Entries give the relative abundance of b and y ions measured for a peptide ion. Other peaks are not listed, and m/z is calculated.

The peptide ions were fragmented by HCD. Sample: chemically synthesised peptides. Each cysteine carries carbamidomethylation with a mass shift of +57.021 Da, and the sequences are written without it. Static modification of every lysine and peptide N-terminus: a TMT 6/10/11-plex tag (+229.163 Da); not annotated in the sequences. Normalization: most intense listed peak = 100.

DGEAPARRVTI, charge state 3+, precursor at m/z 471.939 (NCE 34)
132.102 10 y1
233.150 10 y2
345.197 11 b1
402.219 15 b2
406.759 6 y7^2
442.277 100 y8^2
463.748 3 b7^2
488.319 3 y4
531.261 64 b3
535.309 20 y10^2
541.799 2 b8^2
602.298 18 b4

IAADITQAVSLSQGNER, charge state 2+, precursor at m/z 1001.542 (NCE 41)
175.119 35 y1
304.162 6 y2
343.254 61 b1
414.291 42 b2
418.204 3 y3
475.226 8 y4
485.328 18 b3
600.355 100 b4
603.284 4 y5
690.317 6 y6
713.440 21 b5
803.401 5 y7
814.487 11 b6
890.433 6 y8
942.546 9 b7
989.501 4 y9
1013.583 7 b8
1060.538 5 y10
1112.651 1 b9
1188.597 3 y11
1289.644 4 y12
1402.729 7 y13
1517.755 1 y14
1588.792 1 y15
1659.830 1 y16

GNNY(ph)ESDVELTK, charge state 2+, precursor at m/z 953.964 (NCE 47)
287.192 61 b1
376.276 100 y1
401.235 79 b2
477.323 52 y2
515.278 83 b3
590.407 34 y3
719.450 13 y4
758.307 15 b4
818.518 11 y5
887.350 13 b5
974.382 7 b6
1089.409 53 b7

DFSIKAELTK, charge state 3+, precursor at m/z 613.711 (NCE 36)
345.197 65 b1
376.276 55 y1
477.323 49 y2
492.266 21 b2
525.323 56 b5^2
560.842 38 b6^2
574.376 38 y6^2
579.298 31 b3
590.407 47 y3
625.363 100 b7^2
630.918 20 y7^2
674.434 35 y8^2
681.905 37 b8^2
692.382 22 b4
719.450 40 y4
732.429 21 b9^2
747.968 85 y9^2
790.487 56 y5
1049.640 4 b5
1147.745 7 y6
1249.719 9 b7
1362.803 6 b8

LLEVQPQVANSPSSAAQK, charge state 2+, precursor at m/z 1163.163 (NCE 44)
343.254 60 b1
376.276 20 y1
456.338 42 b2
504.334 12 y2
575.371 12 y3
585.381 100 b3
646.409 6 y4
684.449 25 b4
733.441 5 y5
812.508 21 b5
820.473 2 y6
917.525 15 y7
1004.557 5 y8
1037.619 4 b7
1118.600 2 y9
1189.637 3 y10

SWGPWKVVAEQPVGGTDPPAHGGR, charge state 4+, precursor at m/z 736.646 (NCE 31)
289.162 4 y3
297.659 8 y6^2
346.185 69 y7^2
511.244 8 y11^2
594.311 12 y6
600.850 19 b6^2
609.305 15 y13^2
650.384 31 b7^2
691.363 77 y7
699.919 35 b8^2
735.437 27 b9^2
799.958 38 b10^2
806.390 8 y8
863.988 100 b11^2
962.048 15 b13^2
964.460 8 y10
990.559 4 b14^2
1021.481 38 y11
1120.549 4 y12
1127.107 27 b17^2
1217.602 12 y13